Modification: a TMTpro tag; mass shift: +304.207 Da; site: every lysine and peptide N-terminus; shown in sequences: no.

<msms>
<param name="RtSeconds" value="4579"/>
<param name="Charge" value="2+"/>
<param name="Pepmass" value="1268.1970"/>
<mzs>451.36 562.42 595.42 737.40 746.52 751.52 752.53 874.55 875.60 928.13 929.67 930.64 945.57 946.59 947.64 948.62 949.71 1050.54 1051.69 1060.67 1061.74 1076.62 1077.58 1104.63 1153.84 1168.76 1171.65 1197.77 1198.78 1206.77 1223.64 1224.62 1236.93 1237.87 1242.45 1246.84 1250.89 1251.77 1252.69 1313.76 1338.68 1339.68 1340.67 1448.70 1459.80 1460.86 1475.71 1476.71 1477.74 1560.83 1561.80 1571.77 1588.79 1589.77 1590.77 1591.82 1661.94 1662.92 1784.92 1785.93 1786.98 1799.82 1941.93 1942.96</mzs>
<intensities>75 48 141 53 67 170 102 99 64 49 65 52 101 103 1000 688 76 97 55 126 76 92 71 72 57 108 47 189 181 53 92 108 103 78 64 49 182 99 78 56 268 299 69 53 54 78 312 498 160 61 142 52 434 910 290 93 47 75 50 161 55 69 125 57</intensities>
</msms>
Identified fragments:
| m/z | ion |
|---|---|
| 451.36 | y1+ |
| 595.42 | y3+ |
| 751.52 | y5+ |
| 947.64 | y7+ |
| 1060.67 | y8+ |
| 1197.77 | y9+ |
| 1459.80 | y11+ |
| 1661.94 | y13+ |
| 562.42 | b2+ |
| 746.52 | b4+ |
| 874.55 | b5+ |
| 945.57 | b6+ |
| 1076.62 | b7+ |
| 1223.64 | b8+ |
| 1338.68 | b9+ |
| 1475.71 | b10+ |
| 1588.79 | b11+ |
| 1784.92 | b13+ |
| 929.67 | y7-H2O+ |
| 1206.77 | b8-NH3+ |
| 1571.77 | b11-NH3+ |
| 1560.83 | a11+ |
| 752.53 | y5+ isotope |
| 875.60 | b5+ isotope |
| 948.62 | y7+ isotope |
| 1061.74 | y8+ isotope |
| 1077.58 | b7+ isotope |
Peptide matches:
1. EQLAQAMFDHIPVGVGSK, 0.99
Modified residues: only the fixed ones; Formula: C101[13C]14H185N25[15N]4O32S; Precursor error: -0.7 ppm; Explained intensity: 48%; Cleavages seen: 12 of 17; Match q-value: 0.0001; Protein: RNA-splicing ligase RtcB homolog (RTCB, Q9Y3I0); Residues: 141-158; Observed mass: 2534.379 Da

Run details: Organism(s): Homo sapiens. Sample conditions: strain: HEK293T; material: cultured cells; extract: AHA-labelled newly synthesized proteins, streptavidin enrichment. The digest was prepared with trypsin. Instrument = Orbitrap Fusion Lumos; fragmentation = CID. Fragment tolerance: 0.5 m/z.